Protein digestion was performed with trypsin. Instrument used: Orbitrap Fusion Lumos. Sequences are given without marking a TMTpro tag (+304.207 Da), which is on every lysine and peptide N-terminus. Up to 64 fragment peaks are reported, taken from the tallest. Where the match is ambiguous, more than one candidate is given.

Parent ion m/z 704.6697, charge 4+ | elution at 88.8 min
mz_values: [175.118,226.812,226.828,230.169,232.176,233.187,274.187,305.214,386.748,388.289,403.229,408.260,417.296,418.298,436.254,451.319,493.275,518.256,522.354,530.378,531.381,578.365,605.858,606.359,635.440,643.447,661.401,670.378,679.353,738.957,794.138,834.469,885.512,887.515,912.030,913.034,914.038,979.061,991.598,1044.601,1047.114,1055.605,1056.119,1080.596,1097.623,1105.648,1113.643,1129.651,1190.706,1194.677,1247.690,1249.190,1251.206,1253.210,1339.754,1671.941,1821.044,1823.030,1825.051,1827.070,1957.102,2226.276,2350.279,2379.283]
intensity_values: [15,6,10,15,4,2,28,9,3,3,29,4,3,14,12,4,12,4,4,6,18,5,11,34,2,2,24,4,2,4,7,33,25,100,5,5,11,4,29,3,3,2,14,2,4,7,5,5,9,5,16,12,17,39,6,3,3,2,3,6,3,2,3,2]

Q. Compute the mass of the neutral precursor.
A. Evaluating 4 × (m/z − 1.00728) gives 2814.650 Da.

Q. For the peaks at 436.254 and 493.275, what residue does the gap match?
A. Gap 57.021: glycine (G), residue mass 57.021.

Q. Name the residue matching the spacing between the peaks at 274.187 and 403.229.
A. Subtraction gives 129.042, which matches the residue mass of glutamate (E) (129.043).

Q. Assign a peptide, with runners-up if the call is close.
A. MGLVEPLKELFKDEVR (firm)

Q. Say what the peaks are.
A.
ion	m/z
y(1)	175.118
y(2)	274.187
whole tag	305.214
y(3)	403.229
a(1)	408.260
b(1)	436.254
b(2)	493.275
y(4)	518.256
a(3)	578.365
y(7)²⁺	605.858
b(3)	606.359
int(PLK)	643.447
y(11)³⁺	661.401
y(8)²⁺	670.378
b(8)²⁺	738.957
y(15)³⁺	794.138
b(5)	834.469
y(11)²⁺	991.598
b(7)	1044.601
y(12)-H2O²⁺	1047.114
y(12)²⁺	1056.119
y(6)-NH3	1080.596
y(6)	1097.623
y(13)²⁺	1105.648
y(15)²⁺	1190.706
y(8)	1339.754

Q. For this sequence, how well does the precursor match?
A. From the calculated m/z, 704.6698, an error of -0.1 ppm follows.